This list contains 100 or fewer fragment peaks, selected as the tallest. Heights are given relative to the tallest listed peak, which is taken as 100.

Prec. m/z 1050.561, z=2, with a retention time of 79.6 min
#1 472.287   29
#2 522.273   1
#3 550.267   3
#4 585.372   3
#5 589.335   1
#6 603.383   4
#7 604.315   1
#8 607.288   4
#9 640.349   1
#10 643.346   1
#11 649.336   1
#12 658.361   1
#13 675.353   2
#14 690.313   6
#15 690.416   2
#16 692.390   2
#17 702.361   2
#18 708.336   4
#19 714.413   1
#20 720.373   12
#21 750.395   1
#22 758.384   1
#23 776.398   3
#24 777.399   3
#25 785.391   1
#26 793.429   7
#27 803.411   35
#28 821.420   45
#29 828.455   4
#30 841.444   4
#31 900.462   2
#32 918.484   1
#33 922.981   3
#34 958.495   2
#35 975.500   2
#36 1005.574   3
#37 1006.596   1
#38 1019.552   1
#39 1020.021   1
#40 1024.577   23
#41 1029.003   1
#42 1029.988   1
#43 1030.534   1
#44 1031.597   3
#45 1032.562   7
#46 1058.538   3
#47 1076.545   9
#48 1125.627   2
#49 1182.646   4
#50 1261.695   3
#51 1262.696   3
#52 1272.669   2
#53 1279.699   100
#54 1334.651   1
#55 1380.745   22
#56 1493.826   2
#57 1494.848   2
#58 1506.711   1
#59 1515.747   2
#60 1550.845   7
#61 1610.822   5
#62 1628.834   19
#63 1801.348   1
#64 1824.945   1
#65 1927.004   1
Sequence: ALAYMGLTPGTPVNEIPVTR (confidence 99%)
Mods: none
Formula: C94H154N24O28S
Share of listed intensity explained: 85%
Bonds covered: 15 of 19
Interpreted peaks:
y4: 472.287
y5: 585.372
y6: 714.413
y7: 828.455
y9: 1024.577
y10: 1125.627
y11: 1182.646
y12: 1279.699
y12^2: 640.349
y13: 1380.745
y14: 1493.826
y15: 1550.845
y16^2: 841.444
y17^2: 922.981
y18^2: 958.495
b5: 550.267
b6: 607.288
b7: 720.373
b8: 821.420
b9: 918.484
b10: 975.500
b11: 1076.545
b13: 1272.669
b15: 1515.747
b16: 1628.834
b18: 1824.945
y12-18: 1261.695
b7-18: 702.361
b8-18: 803.411
b9-18: 900.462
b11-18: 1058.538
b16-18: 1610.822
a5: 522.273
a8: 793.429
y12-18+i: 1262.696

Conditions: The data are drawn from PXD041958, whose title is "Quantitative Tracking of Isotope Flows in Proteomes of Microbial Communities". The sample: organism: acid mine drainage microbial community; material: biofilm; time: time point 0; setting: laboratory bioreactor, 40 °C, aerobic. The protein sample was treated with trypsin for digestion. Mass spectrometer LTQ Orbitrap Velos, fragmentation CID.